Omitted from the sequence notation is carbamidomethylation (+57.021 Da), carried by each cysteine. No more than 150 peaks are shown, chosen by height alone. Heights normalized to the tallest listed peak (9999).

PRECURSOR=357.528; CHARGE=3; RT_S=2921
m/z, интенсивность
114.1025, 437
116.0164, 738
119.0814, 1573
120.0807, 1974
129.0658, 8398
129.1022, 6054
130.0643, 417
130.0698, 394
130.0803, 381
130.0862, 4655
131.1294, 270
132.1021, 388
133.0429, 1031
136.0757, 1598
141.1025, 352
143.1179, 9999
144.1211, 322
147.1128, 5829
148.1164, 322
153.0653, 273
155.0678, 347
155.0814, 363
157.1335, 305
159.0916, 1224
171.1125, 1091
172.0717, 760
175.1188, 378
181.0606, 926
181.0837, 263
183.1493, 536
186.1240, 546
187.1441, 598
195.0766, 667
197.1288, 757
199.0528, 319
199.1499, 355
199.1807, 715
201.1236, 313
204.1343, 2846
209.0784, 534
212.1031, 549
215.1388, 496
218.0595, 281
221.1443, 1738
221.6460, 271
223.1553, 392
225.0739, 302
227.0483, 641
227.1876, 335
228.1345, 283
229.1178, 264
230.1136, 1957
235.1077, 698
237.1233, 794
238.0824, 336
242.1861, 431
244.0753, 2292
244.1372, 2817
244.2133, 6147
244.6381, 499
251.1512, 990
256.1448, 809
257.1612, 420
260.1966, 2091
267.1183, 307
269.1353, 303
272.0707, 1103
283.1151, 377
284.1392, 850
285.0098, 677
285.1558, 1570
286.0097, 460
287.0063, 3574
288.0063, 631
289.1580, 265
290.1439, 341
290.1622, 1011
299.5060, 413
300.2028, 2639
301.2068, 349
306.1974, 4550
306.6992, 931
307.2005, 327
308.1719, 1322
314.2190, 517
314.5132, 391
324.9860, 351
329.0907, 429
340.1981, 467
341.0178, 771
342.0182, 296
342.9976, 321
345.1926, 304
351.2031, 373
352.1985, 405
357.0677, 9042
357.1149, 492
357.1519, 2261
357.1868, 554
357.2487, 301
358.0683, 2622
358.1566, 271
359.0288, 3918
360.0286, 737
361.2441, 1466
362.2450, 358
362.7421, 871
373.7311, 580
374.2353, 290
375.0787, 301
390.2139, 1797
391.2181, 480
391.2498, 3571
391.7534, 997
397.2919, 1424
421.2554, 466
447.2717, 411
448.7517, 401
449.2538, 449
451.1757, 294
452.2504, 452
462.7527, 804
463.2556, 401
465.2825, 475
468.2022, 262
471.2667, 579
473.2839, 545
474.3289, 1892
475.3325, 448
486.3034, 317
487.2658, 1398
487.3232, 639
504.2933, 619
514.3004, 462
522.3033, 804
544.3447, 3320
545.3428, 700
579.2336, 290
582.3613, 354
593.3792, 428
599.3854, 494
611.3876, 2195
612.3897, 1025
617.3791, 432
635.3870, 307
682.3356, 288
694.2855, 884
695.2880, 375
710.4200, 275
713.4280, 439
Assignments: y1 +K at 147.1128 | y2 +L at 260.1966 | y3 +T at 361.2441 | y4 +L at 474.3289 | y5 +H at 611.3876 | y5(2+) at 306.1974 | y6(2+) +L at 362.7421 | y7(2+) +G at 391.2498 | y8(2+) +C at 471.2667 | y8(3+) at 314.5132 | y1-18 at 129.1022 | y1-17 at 130.0862 | y2-18 at 242.1861 | y5-18 at 593.3792 | y8-17(2+) at 462.7527 | b2-18 at 272.0707 | b3-18 at 329.0907 | b5-18 at 579.2336 | internal-GLH at 308.1719 | internal-HLT at 352.1985 | internal-GLHL at 421.2554 | internal-LHLT at 465.2825 | internal-CGLH at 468.2022 | C(cam) immonium at 133.0429 | y1 13C at 148.1164 | y5(2+) 13C at 306.6992 | y5(2+) 13C2 at 307.2005 | y3 13C at 362.2450 | y7(2+) 13C at 391.7534 | y8-17(2+) 13C at 463.2556 | y4 13C at 475.3325 | y5 13C at 612.3897
Sequence: ECGLHLTLK (confidence 0.99)
Chemical formula: C46H79N13O14S | Calculated mass: 1069.5590 Da | Matched intensity: 28% | Bonds covered: 8 of 8 | Protein: LIM zinc finger domain containing protein (EHI_096420, C4LWF5) | Protein's organism: Entamoeba histolytica | Neutral mass: 1069.562 Da

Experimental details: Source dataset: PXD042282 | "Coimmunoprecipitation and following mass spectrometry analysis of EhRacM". Sample origin: Entamoeba histolytica HM-1:IMSS. Experimental condition: strain: HM-1:IMSS; material: trophozoites; genotype: HA-EhRacM overexpression; treatment: DSP crosslinking; medium: BIS medium; extract: anti-HA co-immunoprecipitation eluate. Proteins were digested with trypsin. The instrument in this experiment was Orbitrap Fusion Lumos.